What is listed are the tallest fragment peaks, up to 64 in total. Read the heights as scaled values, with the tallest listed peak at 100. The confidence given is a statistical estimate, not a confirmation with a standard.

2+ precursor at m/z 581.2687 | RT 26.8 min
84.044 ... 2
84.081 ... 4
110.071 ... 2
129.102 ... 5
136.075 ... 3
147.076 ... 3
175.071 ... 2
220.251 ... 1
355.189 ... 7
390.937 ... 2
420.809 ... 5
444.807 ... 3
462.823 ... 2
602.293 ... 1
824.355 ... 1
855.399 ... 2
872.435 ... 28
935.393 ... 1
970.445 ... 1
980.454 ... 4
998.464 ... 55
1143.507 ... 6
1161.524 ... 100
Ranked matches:
1) SSDNRTYRY, probability 99%
Modifications: none; Error: +1.5 ppm; Bonds covered: 5 of 8; Source protein: Dual specificity tyrosine-phosphorylation-regulated kinase 1B (DYRK1B, Q9Y463); Observed mass: 1160.523 Da; Residues the ladder does not order: N4-R5, T6-Y7
Annotated peaks: 602.293 is y4 | 872.435 is y6 | 175.071 is b2 | 824.355 is b7 | 980.454 is b8 | 855.399 is y6-NH3 | 970.445 is y7-NH3 | 147.076 is a2 | 1161.524 is parent | 136.075 is imm Y

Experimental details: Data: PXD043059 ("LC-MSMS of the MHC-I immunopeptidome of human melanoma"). The sample derives from Homo sapiens. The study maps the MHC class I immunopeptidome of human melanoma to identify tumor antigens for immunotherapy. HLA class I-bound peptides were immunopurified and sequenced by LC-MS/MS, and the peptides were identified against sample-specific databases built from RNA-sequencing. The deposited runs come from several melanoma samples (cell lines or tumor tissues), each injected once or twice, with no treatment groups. Conditions of this sample: extract: MHC class I immunoprecipitated peptides. Peptides analyzed as is, no protease digest. The measurements were made on orbitrap.